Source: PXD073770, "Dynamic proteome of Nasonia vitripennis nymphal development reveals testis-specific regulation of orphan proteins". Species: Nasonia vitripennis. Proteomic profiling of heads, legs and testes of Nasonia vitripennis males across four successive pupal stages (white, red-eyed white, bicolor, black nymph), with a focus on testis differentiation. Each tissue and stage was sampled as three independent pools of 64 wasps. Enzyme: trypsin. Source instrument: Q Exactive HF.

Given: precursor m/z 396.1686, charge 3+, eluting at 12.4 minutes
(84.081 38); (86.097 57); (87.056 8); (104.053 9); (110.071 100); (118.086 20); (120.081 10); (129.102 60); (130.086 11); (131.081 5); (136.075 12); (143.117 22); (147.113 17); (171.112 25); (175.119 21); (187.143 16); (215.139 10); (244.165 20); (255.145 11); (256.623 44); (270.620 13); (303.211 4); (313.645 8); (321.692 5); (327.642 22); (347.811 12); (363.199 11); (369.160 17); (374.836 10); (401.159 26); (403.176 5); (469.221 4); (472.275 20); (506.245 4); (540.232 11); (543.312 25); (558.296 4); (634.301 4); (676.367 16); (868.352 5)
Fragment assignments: {"118.086": "y_1", "255.145": "y_2", "403.176": "b_3", "540.232": "b_4", "270.620": "b_4^2", "327.642": "b_5^2", "401.159": "b_6^2", "469.221": "y_4-CH4SO", "868.352": "b_7-CH4SO", "374.836": "parent-CH4SO^3", "87.056": "imm(N)", "104.053": "imm(M)", "110.071": "imm(H)"}
Leading candidate: MRDHNM[Oxidation]MHV (confidence 95%)
Modifications: oxidation on M6
Calculated mass: 1185.4842 Da
Explained intensity: 33%
Protein match: Uncharacterized protein (A0A7M7TCF4)
Protein positions: 774-782
Protein's organism: Nasonia vitripennis